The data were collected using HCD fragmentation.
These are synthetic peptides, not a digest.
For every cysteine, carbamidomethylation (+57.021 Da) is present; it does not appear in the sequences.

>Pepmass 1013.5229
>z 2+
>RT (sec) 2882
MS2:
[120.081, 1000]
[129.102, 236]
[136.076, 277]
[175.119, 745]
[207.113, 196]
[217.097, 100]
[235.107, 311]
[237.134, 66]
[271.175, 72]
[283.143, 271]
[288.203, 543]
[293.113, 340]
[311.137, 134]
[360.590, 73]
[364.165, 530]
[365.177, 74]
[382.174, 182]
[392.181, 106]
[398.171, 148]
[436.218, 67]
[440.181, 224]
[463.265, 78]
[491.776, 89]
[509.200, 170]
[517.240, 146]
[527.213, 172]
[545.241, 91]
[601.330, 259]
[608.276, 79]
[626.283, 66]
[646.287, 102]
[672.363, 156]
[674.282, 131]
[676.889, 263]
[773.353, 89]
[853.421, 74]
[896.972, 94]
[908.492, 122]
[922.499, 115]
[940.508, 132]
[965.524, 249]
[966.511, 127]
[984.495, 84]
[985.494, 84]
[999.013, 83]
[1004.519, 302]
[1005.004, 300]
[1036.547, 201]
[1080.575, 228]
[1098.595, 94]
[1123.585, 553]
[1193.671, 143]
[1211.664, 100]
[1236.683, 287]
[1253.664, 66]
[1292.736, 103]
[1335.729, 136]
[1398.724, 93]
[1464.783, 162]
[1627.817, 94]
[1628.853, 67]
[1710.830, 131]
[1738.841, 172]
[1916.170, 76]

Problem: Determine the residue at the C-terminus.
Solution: Arginine, R.

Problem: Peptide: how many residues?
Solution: 18 residues.

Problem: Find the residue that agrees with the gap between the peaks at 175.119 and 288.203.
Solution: With a residue mass of 113.084, leucine or isoleucine (L/I) matches the gap of 113.084.

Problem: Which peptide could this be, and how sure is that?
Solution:
1. FSFYEVISAGPRAPSELR (secure)

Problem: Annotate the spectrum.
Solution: 120.081 -> imm. F, 136.076 -> imm. Y, 175.119 -> y1, 207.113 -> a2, 217.097 -> b2-H2O, 235.107 -> b2, 271.175 -> y2-NH3, 283.143 -> internal-FY-CO, 288.203 -> y2, 293.113 -> internal-YE, 311.137 -> internal-FY, 364.165 -> b3-H2O, 382.174 -> b3, 392.181 -> internal-YEV, 398.171 -> internal-SFY, 440.181 -> internal-FYE, 491.776 -> y9++, 517.240 -> a4, 527.213 -> internal-SFYE, 545.241 -> b4, 601.330 -> y5, 646.287 -> a5, 672.363 -> y6, 674.282 -> b5, 676.889 -> y13++, 773.353 -> b6, 908.492 -> y8-NH3, 965.524 -> y9-NH3, 1004.519 -> prec-H2O++, 1005.004 -> prec-NH3++, 1036.547 -> y10-NH3, 1123.585 -> y11-NH3, 1236.683 -> y12-NH3, 1335.729 -> y13-NH3, 1464.783 -> y14-NH3, 1738.841 -> b16

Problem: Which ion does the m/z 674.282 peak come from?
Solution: The annotation at m/z 674.282 is b5, which stands for the first 5 residues (FSFYE), charge 1+.

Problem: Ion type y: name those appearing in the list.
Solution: y1, y2, y5, y6, y9 and y13.

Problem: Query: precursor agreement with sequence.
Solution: Computed m/z 1013.5233, giving -0.4 ppm error.